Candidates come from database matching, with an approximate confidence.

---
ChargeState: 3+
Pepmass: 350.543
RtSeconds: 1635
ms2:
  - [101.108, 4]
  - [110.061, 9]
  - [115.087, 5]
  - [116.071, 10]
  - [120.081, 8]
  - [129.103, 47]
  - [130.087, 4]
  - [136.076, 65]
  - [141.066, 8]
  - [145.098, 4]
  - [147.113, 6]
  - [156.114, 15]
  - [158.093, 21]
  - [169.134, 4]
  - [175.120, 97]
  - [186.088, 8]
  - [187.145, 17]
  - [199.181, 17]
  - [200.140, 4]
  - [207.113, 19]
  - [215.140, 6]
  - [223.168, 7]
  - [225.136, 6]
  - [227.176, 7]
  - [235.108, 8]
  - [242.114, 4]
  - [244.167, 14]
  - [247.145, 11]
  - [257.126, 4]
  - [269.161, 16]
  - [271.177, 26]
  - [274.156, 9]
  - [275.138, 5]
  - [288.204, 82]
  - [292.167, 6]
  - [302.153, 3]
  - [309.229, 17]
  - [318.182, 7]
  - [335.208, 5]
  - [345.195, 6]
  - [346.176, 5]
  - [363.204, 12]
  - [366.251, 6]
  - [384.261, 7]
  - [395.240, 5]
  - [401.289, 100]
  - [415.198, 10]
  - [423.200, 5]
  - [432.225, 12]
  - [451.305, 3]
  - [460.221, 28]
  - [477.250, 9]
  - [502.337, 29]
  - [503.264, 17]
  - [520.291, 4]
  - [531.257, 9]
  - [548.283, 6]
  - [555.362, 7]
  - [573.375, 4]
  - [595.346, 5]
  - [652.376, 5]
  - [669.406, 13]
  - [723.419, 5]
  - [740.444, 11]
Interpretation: KYANATLLR
Conf.: very strong
Monoisotopic mass: 1048.6029 Da; Matched intensity: 70%; Bond coverage: 7 of 8; Protein match: Class II fructose-1,6-bisphosphate aldolase (fba, A0A0B7GVL6); Location: 61-69; Measured neutral mass: 1048.607 Da
Explained peaks: y3 = 401.289; y1 = 175.120; y2 = 288.204; Imm-Y = 136.076; y4 = 502.337; b4-17 = 460.221; y2-17 = 271.177; y1-17 = 158.093; internal-YA-28 = 207.113; internal-LL-28 = 199.181; internal-TL-28 = 187.145; y6-18 = 669.406; b3 = 363.204; y7-18 = 740.444; b5-17 = 531.257; b2-18 = 274.156; b4 = 477.250; internal-YA = 235.108; internal-AN = 186.088; y5-18 = 555.362; internal-LL = 227.176; y3-17 = 384.261; b2 = 292.167; internal-TL = 215.140; b3-18 = 345.195; b5 = 548.283; a3 = 335.208; b2-17 = 275.138; b3-17 = 346.176; a5 = 520.291; y5 = 573.375; internal-ANA = 257.126; a1 = 101.108

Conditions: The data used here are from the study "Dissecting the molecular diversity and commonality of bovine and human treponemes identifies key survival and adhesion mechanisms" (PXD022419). The peptides result from digestion with trypsin. The instrument was Q Exactive.